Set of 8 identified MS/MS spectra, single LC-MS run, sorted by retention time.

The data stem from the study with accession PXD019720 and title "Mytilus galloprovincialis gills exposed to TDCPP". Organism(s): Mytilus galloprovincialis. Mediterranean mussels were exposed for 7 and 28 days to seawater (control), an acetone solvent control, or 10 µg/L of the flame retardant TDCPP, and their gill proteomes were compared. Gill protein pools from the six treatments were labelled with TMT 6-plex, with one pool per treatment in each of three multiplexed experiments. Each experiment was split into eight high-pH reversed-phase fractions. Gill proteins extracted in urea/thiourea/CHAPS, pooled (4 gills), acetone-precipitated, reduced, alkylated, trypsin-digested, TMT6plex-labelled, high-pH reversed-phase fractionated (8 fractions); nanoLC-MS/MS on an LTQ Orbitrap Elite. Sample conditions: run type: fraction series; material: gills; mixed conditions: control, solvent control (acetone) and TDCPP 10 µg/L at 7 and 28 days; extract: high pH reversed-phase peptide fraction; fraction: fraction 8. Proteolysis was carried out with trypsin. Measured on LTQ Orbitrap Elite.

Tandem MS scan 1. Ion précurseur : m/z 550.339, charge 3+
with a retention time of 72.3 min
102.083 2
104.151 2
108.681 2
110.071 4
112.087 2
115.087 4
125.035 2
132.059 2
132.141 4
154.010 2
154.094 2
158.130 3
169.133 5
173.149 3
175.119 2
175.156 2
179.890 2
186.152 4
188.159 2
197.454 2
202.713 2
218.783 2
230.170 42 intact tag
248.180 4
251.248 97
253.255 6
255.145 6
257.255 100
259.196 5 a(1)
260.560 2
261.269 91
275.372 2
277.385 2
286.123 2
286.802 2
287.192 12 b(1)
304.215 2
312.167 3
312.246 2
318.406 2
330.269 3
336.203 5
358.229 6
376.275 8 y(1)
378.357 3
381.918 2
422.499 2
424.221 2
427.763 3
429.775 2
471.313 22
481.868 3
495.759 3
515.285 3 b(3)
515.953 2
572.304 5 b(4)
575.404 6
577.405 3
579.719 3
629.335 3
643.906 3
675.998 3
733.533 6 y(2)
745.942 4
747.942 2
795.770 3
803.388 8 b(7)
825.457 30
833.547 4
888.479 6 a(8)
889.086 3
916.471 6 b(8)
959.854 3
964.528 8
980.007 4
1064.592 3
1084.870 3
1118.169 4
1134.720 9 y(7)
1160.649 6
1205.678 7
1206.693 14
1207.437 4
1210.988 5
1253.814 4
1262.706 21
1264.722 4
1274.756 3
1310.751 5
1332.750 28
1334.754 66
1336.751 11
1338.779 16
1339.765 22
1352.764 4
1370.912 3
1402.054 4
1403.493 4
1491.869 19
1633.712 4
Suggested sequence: [+229.1629]-GPMGSSGIK[+229.1629]K[+229.1629]
Estimated probability: 0.90
Calculated monoisotopic mass: 1647.9950 Da
Bond coverage: 6 of 9
Organism: Mytilus galloprovincialis
Precursor neutral mass: 1647.995 Da

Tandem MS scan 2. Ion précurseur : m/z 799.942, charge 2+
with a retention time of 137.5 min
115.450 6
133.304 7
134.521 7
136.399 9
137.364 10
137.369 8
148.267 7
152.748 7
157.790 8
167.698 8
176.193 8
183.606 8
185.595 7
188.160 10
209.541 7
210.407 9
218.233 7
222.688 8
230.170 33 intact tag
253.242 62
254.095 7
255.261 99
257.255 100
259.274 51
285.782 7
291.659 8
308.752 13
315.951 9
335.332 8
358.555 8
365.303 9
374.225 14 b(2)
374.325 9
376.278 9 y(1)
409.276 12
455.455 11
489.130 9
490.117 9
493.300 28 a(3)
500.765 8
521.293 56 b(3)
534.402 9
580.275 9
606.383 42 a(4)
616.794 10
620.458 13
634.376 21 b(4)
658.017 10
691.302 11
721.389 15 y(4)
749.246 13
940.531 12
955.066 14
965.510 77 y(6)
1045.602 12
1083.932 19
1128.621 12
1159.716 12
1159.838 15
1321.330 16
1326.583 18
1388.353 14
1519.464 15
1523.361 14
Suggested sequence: [+229.1629]-GSFIPFGC[+57.0215]QK[+229.1629]
Estimated probability: 0.95
Calculated monoisotopic mass: 1597.8692 Da
Bond coverage: 5 of 9
Organism: Mytilus galloprovincialis
Precursor neutral mass: 1597.869 Da

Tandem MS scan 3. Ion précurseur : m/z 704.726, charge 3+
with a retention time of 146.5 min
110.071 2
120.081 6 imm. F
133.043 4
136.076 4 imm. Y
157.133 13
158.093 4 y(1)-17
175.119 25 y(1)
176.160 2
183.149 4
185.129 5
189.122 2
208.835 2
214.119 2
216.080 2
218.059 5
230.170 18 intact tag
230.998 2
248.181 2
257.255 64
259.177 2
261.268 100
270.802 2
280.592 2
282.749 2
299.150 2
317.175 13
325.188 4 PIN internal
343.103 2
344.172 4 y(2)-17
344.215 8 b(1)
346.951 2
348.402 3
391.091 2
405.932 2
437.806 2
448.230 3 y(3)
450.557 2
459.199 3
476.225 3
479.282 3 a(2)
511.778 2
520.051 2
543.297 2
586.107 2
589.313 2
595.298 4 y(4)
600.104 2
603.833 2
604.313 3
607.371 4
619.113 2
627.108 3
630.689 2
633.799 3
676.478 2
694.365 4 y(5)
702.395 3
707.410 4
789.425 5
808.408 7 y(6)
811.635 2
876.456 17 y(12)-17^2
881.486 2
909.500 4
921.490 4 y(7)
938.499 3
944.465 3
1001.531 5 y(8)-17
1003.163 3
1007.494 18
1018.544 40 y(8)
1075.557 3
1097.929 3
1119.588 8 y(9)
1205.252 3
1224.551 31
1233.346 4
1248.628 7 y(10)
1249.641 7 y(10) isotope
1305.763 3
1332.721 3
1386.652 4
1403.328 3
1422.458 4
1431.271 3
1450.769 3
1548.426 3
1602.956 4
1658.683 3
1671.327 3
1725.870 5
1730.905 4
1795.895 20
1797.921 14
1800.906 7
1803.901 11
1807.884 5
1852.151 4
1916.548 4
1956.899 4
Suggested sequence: [+229.1629]-NYK[+229.1629]ETPINVFSWR
Estimated probability: 0.99
Calculated monoisotopic mass: 2111.1570 Da
Bond coverage: 10 of 12
Organism: Mytilus galloprovincialis
Precursor neutral mass: 2111.156 Da

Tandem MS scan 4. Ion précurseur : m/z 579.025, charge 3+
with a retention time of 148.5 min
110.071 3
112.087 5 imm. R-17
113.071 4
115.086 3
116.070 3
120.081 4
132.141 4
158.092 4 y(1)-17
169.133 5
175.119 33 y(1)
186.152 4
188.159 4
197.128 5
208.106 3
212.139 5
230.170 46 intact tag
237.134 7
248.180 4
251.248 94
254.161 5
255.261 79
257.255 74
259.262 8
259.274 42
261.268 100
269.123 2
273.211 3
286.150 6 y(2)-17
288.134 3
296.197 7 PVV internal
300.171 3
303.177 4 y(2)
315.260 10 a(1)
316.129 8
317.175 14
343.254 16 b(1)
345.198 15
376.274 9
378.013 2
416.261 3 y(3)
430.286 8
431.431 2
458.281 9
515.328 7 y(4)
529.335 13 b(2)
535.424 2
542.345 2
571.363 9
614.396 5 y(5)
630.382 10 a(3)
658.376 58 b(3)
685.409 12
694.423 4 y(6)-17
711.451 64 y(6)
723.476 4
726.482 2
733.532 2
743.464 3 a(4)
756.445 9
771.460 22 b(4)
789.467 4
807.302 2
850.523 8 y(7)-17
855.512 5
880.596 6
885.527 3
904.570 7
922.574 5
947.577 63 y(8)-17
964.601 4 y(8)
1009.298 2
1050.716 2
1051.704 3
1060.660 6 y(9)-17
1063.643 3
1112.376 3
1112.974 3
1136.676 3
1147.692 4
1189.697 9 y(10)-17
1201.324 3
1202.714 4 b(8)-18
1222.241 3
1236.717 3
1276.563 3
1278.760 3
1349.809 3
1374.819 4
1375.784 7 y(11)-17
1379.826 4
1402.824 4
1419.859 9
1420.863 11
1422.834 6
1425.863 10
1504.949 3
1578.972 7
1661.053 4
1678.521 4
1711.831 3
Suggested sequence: [+229.1629]-IWEIPRPVVLQR
Estimated probability: 0.99
Calculated monoisotopic mass: 1734.0507 Da
Bond coverage: 10 of 11
Organism: Mytilus galloprovincialis
Precursor neutral mass: 1734.053 Da
Probable second peptide in the scan: [+229.1629]-DILNAVFK[+229.1629]K[+229.1629] (3+, m/z 579.04): y(1) 376.274, b(2) 458.281, b(3) 571.363, b(4) 685.409, y(2) 733.532, b(5) 756.445, b(6) 855.512, y(3) 880.596

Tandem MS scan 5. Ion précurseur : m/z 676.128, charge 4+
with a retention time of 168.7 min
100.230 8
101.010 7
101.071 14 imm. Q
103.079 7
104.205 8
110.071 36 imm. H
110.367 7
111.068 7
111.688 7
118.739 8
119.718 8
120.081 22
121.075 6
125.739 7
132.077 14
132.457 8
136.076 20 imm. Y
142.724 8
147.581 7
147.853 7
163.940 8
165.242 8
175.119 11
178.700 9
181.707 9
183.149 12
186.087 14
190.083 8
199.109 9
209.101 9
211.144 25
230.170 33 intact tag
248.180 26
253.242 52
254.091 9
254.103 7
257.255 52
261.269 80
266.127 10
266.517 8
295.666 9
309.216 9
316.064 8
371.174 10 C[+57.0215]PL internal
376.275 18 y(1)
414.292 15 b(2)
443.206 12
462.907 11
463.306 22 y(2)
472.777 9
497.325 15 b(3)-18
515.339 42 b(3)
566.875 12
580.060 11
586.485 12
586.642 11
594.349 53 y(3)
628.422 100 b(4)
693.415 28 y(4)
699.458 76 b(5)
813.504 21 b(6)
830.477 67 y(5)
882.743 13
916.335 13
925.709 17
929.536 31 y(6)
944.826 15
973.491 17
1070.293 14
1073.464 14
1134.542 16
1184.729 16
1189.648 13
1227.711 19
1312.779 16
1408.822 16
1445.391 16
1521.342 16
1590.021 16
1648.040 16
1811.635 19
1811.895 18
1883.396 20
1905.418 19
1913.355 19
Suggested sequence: [+229.1629]-AITLANQANC[+57.0215]PLYIVHVMSK[+229.1629]
Estimated probability: 0.99
Calculated monoisotopic mass: 2700.4861 Da
Bond coverage: 11 of 19
Organism: Mytilus galloprovincialis
Precursor neutral mass: 2700.483 Da

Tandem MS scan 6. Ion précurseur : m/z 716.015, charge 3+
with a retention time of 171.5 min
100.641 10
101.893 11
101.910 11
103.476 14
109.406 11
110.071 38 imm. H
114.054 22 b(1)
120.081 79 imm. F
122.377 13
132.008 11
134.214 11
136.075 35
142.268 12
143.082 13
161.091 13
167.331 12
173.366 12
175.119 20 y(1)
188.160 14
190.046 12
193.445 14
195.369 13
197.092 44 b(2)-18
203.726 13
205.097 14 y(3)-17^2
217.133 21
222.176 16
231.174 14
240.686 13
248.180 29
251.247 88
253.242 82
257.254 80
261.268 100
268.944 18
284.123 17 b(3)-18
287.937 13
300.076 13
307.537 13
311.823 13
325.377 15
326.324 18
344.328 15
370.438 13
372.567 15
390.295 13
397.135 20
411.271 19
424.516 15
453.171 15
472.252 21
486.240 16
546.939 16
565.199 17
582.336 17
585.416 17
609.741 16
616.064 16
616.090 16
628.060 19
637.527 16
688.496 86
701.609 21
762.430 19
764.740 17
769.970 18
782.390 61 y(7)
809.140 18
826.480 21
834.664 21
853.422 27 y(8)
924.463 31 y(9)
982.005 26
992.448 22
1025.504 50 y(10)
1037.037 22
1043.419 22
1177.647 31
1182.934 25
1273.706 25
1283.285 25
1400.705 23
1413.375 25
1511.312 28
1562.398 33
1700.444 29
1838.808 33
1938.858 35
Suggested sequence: [+42.0106]-ATSFSNPFNLTAAGELGNHR
Estimated probability: 0.90
Calculated monoisotopic mass: 2145.0239 Da
Bond coverage: 6 of 19
Organism: Mytilus galloprovincialis
Precursor neutral mass: 2145.023 Da

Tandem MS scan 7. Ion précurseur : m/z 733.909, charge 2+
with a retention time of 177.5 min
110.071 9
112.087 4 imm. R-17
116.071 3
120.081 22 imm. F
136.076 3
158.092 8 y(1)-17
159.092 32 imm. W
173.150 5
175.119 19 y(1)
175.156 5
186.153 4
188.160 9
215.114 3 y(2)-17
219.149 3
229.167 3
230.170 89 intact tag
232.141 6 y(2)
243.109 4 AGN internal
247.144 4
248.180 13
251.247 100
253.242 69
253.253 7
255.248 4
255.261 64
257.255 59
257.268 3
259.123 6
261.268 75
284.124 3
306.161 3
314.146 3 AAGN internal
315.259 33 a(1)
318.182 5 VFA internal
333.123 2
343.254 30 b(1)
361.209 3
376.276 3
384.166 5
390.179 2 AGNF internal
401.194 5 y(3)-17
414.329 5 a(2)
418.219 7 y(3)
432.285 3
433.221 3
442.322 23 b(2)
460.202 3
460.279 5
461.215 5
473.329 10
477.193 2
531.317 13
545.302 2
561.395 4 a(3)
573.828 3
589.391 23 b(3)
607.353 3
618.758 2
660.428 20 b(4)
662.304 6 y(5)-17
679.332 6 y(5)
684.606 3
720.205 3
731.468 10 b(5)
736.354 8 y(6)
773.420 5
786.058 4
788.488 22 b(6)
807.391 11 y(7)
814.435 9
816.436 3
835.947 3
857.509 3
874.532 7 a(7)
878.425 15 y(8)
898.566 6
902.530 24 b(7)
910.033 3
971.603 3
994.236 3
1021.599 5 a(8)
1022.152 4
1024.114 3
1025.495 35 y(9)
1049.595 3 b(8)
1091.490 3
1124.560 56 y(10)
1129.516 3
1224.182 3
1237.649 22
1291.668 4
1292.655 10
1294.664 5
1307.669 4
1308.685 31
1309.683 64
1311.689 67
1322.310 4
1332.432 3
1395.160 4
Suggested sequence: [+229.1629]-IVFAAGNFWGR
Estimated probability: 0.99
Calculated monoisotopic mass: 1465.8033 Da
Bond coverage: 10 of 10
Precursor neutral mass: 1465.803 Da

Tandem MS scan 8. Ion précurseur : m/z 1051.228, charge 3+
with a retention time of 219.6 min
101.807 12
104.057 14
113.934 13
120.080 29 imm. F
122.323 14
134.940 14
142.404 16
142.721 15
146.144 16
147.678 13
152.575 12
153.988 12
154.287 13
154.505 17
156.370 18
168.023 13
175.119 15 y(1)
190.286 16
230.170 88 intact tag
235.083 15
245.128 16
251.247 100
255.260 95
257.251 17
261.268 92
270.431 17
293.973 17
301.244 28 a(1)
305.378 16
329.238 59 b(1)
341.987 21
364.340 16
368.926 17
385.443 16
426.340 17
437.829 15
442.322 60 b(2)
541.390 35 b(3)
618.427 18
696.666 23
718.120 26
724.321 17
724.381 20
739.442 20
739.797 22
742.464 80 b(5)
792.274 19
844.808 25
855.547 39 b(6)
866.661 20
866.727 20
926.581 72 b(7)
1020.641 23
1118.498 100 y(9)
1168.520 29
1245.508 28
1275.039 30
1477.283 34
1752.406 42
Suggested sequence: [+229.1629]-VLVNSLAPFFTEEK[+229.1629]PTC[+57.0215]GFFFSR
Estimated probability: 0.90
Calculated monoisotopic mass: 3150.6618 Da
Bond coverage: 8 of 22
Organism: Mytilus galloprovincialis
Precursor neutral mass: 3150.662 Da